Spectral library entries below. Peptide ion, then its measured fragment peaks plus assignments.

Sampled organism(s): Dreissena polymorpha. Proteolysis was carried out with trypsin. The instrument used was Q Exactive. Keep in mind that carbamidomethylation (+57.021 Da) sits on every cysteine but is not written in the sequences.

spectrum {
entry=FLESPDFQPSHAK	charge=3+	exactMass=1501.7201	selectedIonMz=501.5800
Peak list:
[104.053, 34]
[110.072, 255] [imm. H]
[120.081, 999] [imm. F]
[127.087, 395]
[129.066, 30]
[129.102, 462] [y(1)-H2O]
[130.086, 157] [y(1)-NH3]
[136.076, 127]
[141.102, 94]
[143.081, 34]
[145.061, 37]
[147.113, 193] [y(1)]
[155.081, 84]
[155.118, 85]
[157.133, 29]
[159.092, 113]
[169.097, 29]
[173.128, 70]
[175.090, 151]
[175.118, 210]
[183.113, 91]
[185.092, 70]
[199.181, 60]
[200.140, 375] [y(2)-H2O]
[201.123, 67] [y(2)-NH3]
[203.084, 31]
[213.087, 234]
[215.138, 35]
[218.150, 68] [y(2)]
[226.119, 64]
[228.135, 93]
[233.165, 326] [a(2)]
[251.149, 59]
[252.135, 35]
[261.162, 130] [b(2)]
[284.122, 65]
[288.202, 75]
[300.120, 35] [int(SPD)]
[314.147, 60]
[322.151, 56] [int(PSH)]
[324.132, 73]
[355.205, 93] [y(3)]
[360.154, 54] [int(PDF)]
[365.190, 30]
[383.190, 31]
[393.188, 62] [int(PSHA)]
[513.755, 33] [y(9) 2+]
[529.301, 107]
[539.294, 348] [y(5)]
[542.779, 192]
[583.329, 89]
[620.344, 32]
[647.328, 32]
[650.327, 61] [y(6)-NH3]
[716.392, 59]
[719.417, 60]
[730.406, 114]
[775.413, 215]
[859.441, 59]
[898.485, 29]
[929.446, 69] [y(8)]
[930.464, 62]
[987.500, 120]
[1084.562, 64]
}
Estimated confidence: firm, 99%

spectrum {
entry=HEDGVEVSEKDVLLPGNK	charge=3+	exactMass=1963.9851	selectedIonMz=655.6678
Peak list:
[136.076, 287]
[147.113, 225] [y(1)]
[155.081, 75]
[159.092, 64]
[171.149, 413]
[173.129, 209]
[175.119, 426]
[185.092, 134]
[198.123, 69]
[199.108, 64]
[199.145, 135]
[201.123, 300]
[212.103, 124]
[213.087, 66]
[213.477, 85]
[213.501, 106]
[215.139, 73]
[216.135, 139]
[226.119, 206]
[239.114, 123] [a(2)]
[240.135, 156]
[244.130, 77] [y(2)-NH3]
[249.095, 150] [b(2)-H2O]
[261.155, 73] [y(2)]
[267.108, 286] [b(2)]
[269.125, 129] [int(PGN)]
[289.161, 174]
[294.180, 70]
[314.171, 76]
[340.161, 68]
[342.130, 70]
[397.219, 67] [y(4)-H2O]
[398.204, 75] [y(4)-NH3]
[415.230, 999] [y(4)]
[510.229, 133] [a(5)]
[528.315, 138] [y(5)]
[536.234, 66]
[538.227, 216] [b(5)]
[557.365, 304]
[561.294, 71]
[575.314, 60]
[613.271, 170] [b(11) 2+]
[646.345, 153]
[653.310, 60]
[667.266, 317] [b(6)]
[672.383, 65]
[738.341, 66] [a(7)]
[766.333, 204] [b(7)]
[805.416, 70]
[845.428, 61]
[855.485, 77] [y(8)]
[876.455, 181]
[898.486, 262]
[947.501, 245]
[995.406, 69]
[996.390, 69]
[1012.523, 62]
[1046.563, 60]
[1069.499, 139]
[1070.488, 72]
[1086.550, 75]
[1110.420, 336]
[1111.424, 436]
[1173.580, 69]
}
Estimated confidence: firm, 99%

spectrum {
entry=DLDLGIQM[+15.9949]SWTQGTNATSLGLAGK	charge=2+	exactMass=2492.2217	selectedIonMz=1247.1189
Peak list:
[175.119, 260]
[201.124, 254] [a(2)]
[204.087, 140]
[204.134, 405] [y(2)]
[229.117, 247] [b(2)]
[242.148, 125] [int(IQ)]
[275.171, 683] [y(3)]
[276.102, 124] [int(QM[+15.9949])]
[276.166, 369]
[286.139, 229] [int(DLG)]
[299.171, 152] [int(GIQ)]
[344.145, 550] [b(3)]
[345.224, 360]
[388.254, 200] [y(4)]
[399.223, 158] [int(LDLG)]
[401.167, 220]
[427.217, 124]
[445.277, 999] [y(5)]
[457.229, 107] [b(4)]
[514.251, 841] [b(5)]
[558.204, 140]
[558.359, 301] [y(6)]
[627.337, 320] [b(6)]
[629.240, 121]
[639.258, 327]
[645.396, 568] [y(7)]
[700.277, 171]
[738.370, 129] [b(7)-NH3]
[746.444, 379] [y(8)]
[754.289, 165]
[755.396, 168] [b(7)]
[813.374, 116]
[817.477, 333] [y(9)]
[838.417, 142]
[869.305, 109]
[902.422, 207] [b(8)]
[923.456, 174]
[931.523, 265] [y(10)]
[968.381, 116]
[971.433, 122] [b(9)-H2O]
[1019.502, 106]
[1032.574, 203] [y(11)]
[1044.517, 160]
[1072.561, 141] [y(12)-NH3]
[1089.591, 953] [y(12)]
[1199.625, 107] [y(13)-H2O]
[1200.617, 270] [y(13)-NH3]
[1217.649, 385] [y(13)]
[1229.638, 196]
[1238.580, 345]
[1255.169, 136]
[1300.673, 110] [y(14)-H2O]
[1318.698, 843] [y(14)]
[1504.781, 328] [y(15)]
[1591.810, 437] [y(16)]
[1674.834, 193]
[1738.860, 212] [y(17)]
[1785.870, 127]
[1802.898, 129] [y(18)-CH4SO]
[1849.904, 211] [y(18)-NH3]
[1850.881, 123]
[1866.888, 128] [y(18)]
[1879.824, 476]
[1880.798, 378]
}
Estimated confidence: firm, 99%

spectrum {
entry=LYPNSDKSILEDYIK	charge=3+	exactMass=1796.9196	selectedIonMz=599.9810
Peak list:
[129.102, 298] [y(1)-H2O]
[130.086, 139] [y(1)-NH3]
[136.076, 999] [imm. Y]
[140.071, 56]
[143.118, 66]
[147.113, 201] [y(1)]
[155.082, 65]
[157.134, 72]
[168.065, 53]
[169.134, 183]
[175.119, 77]
[185.129, 57]
[185.165, 104]
[186.124, 51]
[187.145, 68]
[197.128, 156]
[200.139, 110]
[201.124, 57]
[203.103, 217]
[204.135, 98]
[207.114, 107]
[212.103, 114]
[213.160, 108]
[213.194, 87]
[215.140, 60]
[231.098, 71]
[249.124, 99]
[249.160, 468] [a(2)]
[260.197, 99] [y(2)]
[277.119, 146]
[277.154, 90] [b(2)]
[296.196, 107]
[341.194, 275]
[363.188, 52]
[414.164, 67] [int(PNSD)]
[423.259, 74] [y(3)]
[454.277, 123]
[456.256, 52]
[484.236, 54]
[499.264, 55]
[537.315, 248]
[570.306, 100]
[587.327, 101]
[604.335, 51]
[667.334, 72] [y(5)]
[682.385, 63]
[698.356, 74]
[708.420, 61]
[761.395, 155] [y(13) 2+]
[769.423, 126]
[780.415, 103] [y(6)]
[784.465, 138]
[789.455, 55]
[808.470, 63]
[809.477, 111]
[813.384, 129]
[853.385, 80]
[870.406, 256]
[884.447, 149]
[980.529, 99] [y(8)]
[1047.517, 134]
[1099.518, 57]
[1118.546, 190]
[1231.635, 62]
}
Estimated confidence: firm, 99%

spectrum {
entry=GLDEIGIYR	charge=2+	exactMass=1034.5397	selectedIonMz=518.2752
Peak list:
[72.081, 465]
[74.061, 71]
[84.045, 120] [imm. E-H2O]
[84.081, 149]
[86.097, 822] [imm. L/I]
[88.040, 48] [imm. D]
[101.071, 56]
[102.056, 49] [imm. E]
[110.072, 110]
[115.087, 42]
[120.081, 510]
[127.087, 58]
[129.066, 50]
[129.102, 214]
[130.087, 68]
[131.118, 36]
[136.076, 350] [imm. Y]
[143.118, 999] [a(2)]
[147.113, 110]
[158.092, 56] [y(1)-NH3]
[167.055, 70]
[169.133, 42]
[171.113, 370] [b(2)]
[175.119, 287] [y(1)]
[197.128, 39]
[201.123, 127] [int(LD-CO)]
[215.139, 64]
[217.081, 75] [int(DE-CO)]
[219.150, 168]
[221.129, 188]
[229.119, 38] [int(LD)]
[245.077, 193] [int(DE)]
[247.145, 126]
[249.123, 62]
[258.145, 51] [a(3)]
[270.108, 40]
[286.139, 251] [b(3)]
[288.201, 36]
[299.062, 212]
[321.156, 106] [y(2)-NH3]
[334.138, 34]
[338.182, 71] [y(2)]
[344.978, 42]
[399.209, 25]
[415.185, 67] [b(4)]
[432.258, 115]
[436.223, 25]
[508.288, 432] [y(4)]
[531.331, 113]
[543.323, 68]
[544.330, 90]
[592.309, 85]
[621.372, 249] [y(5)]
[673.370, 38]
[678.395, 86]
[691.381, 57]
[749.423, 88]
[750.419, 162] [y(6)]
[751.410, 40]
[761.433, 54]
[786.454, 56]
[790.446, 60]
[864.462, 195]
[865.447, 371] [y(7)]
}
Estimated confidence: firm, 99%

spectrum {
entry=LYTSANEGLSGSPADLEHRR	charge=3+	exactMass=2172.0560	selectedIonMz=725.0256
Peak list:
[171.076, 128]
[175.119, 557] [y(1)]
[203.121, 222]
[218.149, 76]
[231.115, 87]
[242.113, 85] [int(GSP)]
[249.160, 857] [a(2)]
[252.107, 140]
[265.118, 78] [int(YT)]
[277.154, 327] [b(2)]
[355.707, 128] [y(5) 2+]
[450.280, 75]
[454.222, 163]
[468.279, 144] [y(3)]
[482.217, 128]
[497.263, 83] [y(8) 2+]
[552.803, 226]
[569.289, 109] [y(10) 2+]
[579.322, 74]
[584.287, 82]
[601.303, 181]
[609.824, 172]
[612.807, 261] [y(11) 2+]
[622.823, 75]
[629.281, 135]
[669.356, 125] [y(12) 2+]
[679.367, 106]
[693.371, 85]
[697.861, 683] [y(13) 2+]
[707.382, 239]
[708.377, 85]
[710.407, 320] [y(5)]
[716.363, 202]
[753.376, 82] [y(14)-H2O 2+]
[762.383, 161] [y(14) 2+]
[762.884, 166] [y(14) 2+ isotope]
[810.891, 88] [y(15)-NH3 2+]
[814.945, 86]
[819.404, 499] [y(15) 2+]
[820.471, 469]
[846.415, 85] [y(16)-NH3 2+]
[854.921, 267] [y(16) 2+]
[871.969, 96]
[889.930, 102] [y(17)-NH3 2+]
[898.438, 534] [y(17) 2+]
[908.489, 95]
[922.492, 119]
[933.465, 157]
[934.447, 130]
[939.956, 103] [y(18)-H2O 2+]
[940.452, 187] [y(18)-NH3 2+]
[948.963, 999] [y(18) 2+]
[953.948, 75]
[967.537, 639]
[976.501, 120] [y(8)-NH3]
[977.490, 100]
[1021.478, 75]
[1030.486, 185] [y(19) 2+]
[1031.000, 134]
[1032.517, 115]
[1062.588, 70]
[1104.599, 188]
[1207.565, 77]
[1218.636, 189]
}
Estimated confidence: firm, 99%